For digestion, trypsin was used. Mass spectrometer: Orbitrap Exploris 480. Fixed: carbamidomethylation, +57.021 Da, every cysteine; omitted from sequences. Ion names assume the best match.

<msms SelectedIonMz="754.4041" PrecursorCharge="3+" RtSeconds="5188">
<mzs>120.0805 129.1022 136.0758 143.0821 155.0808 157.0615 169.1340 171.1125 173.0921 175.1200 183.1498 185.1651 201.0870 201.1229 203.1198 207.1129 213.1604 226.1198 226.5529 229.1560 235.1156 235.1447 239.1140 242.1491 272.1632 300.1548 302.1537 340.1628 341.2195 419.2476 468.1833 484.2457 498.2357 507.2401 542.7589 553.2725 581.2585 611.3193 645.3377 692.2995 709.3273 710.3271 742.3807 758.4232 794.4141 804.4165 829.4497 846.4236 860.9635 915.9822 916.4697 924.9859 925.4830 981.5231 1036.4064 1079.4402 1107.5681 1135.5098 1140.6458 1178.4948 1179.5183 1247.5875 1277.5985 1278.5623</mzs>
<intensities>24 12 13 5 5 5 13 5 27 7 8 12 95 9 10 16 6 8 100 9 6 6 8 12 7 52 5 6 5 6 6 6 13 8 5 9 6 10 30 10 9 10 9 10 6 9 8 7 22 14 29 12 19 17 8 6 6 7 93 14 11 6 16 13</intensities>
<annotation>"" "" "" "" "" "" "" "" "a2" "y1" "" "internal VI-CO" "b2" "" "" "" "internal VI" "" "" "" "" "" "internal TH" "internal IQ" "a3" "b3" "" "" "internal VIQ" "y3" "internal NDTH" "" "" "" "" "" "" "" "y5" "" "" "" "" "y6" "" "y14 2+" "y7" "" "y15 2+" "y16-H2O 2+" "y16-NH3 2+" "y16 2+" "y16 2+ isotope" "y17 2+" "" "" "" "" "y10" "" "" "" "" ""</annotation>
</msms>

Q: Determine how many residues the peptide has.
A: Number of residues: 20.

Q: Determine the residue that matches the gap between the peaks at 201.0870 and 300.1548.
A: Gap 99.0678: valine (V), residue mass 99.0684.

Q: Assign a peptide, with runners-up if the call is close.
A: AEVIQLNDTHPTLAIPELMR, high

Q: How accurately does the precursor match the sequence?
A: m/z calculated: 754.4035. Resulting error: +0.8 ppm.

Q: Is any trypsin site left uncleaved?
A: Count: 0.